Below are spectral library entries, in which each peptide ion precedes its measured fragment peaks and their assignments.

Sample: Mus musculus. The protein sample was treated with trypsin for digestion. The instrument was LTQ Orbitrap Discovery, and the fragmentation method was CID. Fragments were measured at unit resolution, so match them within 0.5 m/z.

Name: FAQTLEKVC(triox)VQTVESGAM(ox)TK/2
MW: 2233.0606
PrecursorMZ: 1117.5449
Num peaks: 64
571.44 3
600.37 3
606.99 4
610.40 17 y6
657.28 5
675.24 8
690.22 9 b6
691.27 4 b6+i
692.81 4
721.23 16 y7-H2O
739.36 53 y7
740.28 4 y7+i
771.17 4
818.29 20 b7
821.24 3 y8-NH3
838.39 10 y8
839.51 5 y8+i
899.47 11 b8-H2O
917.35 82 b8
918.31 10 b8+i
931.50 3
935.63 3
939.37 30 y9
940.41 5 y9+i
1008.25 3
1039.18 3
1040.35 3
1049.18 24
1050.22 21
1051.37 11
1067.38 100 y10
1068.43 38
1076.51 13
1085.19 8
1086.40 4
1149.35 26 b10-H2O or y11-NH3
1150.31 8
1166.52 20 y11
1167.41 68 b10
1168.37 28 b10+i
1253.26 4
1277.73 6
1278.81 3
1295.38 6 b11
1296.60 5
1299.35 6 y12-H2O
1300.57 6
1317.37 88 y12
1318.51 27 y12+i
1369.06 4
1398.22 11
1416.38 19 y13
1417.43 5 y13+i
1477.46 10 b13-H2O
1478.69 7
1495.39 29 b13
1496.39 21 b13+i
1544.63 5 y14
1606.17 8
1624.44 9 b14
1625.44 11 b14+i
1673.68 10 y15
1839.68 5 b17
1887.61 5 y17
Confidence in the match: good, 90%